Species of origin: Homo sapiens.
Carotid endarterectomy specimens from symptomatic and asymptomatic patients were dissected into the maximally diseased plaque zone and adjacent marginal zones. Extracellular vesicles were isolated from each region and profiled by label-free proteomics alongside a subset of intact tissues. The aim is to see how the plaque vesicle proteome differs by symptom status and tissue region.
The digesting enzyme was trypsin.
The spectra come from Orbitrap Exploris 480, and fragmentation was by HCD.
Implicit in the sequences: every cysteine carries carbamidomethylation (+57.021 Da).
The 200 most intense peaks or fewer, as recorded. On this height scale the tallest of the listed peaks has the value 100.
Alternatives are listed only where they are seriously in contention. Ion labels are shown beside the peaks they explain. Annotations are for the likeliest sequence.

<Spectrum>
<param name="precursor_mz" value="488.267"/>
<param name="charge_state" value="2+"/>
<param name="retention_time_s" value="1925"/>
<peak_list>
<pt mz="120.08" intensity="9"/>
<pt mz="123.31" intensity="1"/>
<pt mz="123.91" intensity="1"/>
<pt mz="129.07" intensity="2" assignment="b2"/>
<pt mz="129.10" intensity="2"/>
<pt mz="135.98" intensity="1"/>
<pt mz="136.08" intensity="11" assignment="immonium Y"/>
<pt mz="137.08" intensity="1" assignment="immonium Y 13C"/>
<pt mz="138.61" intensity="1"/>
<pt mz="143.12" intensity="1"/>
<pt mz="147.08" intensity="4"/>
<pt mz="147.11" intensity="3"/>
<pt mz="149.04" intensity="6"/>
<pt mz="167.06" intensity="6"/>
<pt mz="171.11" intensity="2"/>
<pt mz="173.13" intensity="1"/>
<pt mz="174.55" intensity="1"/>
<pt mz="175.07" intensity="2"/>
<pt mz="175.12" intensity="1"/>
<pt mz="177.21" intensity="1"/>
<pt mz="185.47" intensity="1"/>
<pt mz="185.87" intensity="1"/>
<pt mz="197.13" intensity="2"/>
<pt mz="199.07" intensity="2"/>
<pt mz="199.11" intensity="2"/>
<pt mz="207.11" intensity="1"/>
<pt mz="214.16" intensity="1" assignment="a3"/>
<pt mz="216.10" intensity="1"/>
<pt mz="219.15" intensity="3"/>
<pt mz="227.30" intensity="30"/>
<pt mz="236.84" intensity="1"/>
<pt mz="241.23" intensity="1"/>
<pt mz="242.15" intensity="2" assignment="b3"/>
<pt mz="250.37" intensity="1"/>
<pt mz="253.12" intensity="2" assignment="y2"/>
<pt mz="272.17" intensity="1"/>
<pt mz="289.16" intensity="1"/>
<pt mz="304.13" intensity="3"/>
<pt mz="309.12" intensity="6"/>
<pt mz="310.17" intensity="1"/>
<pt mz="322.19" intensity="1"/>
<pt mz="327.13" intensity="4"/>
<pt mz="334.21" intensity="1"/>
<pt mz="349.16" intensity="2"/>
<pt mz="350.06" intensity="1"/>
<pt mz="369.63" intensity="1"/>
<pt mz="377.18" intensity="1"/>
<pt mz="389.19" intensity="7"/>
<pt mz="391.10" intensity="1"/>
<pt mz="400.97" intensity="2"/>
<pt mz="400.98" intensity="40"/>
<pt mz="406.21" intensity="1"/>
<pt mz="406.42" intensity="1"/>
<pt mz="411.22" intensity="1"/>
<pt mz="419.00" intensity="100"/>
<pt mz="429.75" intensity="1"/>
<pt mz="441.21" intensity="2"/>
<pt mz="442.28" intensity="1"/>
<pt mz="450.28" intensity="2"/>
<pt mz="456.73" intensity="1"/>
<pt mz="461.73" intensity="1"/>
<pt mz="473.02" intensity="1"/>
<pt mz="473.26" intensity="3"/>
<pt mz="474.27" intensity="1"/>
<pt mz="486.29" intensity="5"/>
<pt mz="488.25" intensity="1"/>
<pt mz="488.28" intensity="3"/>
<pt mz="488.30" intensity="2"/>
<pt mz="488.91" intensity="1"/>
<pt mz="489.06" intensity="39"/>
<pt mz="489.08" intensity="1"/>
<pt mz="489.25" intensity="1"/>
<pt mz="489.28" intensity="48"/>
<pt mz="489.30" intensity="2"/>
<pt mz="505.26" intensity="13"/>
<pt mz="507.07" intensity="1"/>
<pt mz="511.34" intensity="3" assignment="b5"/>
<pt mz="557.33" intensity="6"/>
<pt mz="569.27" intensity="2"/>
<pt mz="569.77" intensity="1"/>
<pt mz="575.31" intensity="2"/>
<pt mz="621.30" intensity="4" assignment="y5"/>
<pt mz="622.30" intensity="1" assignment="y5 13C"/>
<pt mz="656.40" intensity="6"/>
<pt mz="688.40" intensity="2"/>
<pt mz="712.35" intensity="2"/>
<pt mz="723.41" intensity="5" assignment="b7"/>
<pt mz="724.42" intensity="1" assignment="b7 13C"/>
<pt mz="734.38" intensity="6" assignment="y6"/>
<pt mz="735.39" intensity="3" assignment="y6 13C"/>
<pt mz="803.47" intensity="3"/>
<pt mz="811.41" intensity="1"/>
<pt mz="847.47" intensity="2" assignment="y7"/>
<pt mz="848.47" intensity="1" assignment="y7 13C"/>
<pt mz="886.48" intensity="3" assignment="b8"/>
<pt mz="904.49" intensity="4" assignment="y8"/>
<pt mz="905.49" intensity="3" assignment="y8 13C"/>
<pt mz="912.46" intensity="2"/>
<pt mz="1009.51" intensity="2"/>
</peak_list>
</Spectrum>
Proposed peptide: AGLLRPDYA
P(correct): 0.90
Not ruled out: nothing close
PTMs: none
Matched intensity: 11%
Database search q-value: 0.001
From protein: N-acetylmuramoyl-L-alanine amidase (PGLYRP2, Q96PD5)
Location: 510-518
Species: Homo sapiens
Termini: one end was not made by the enzyme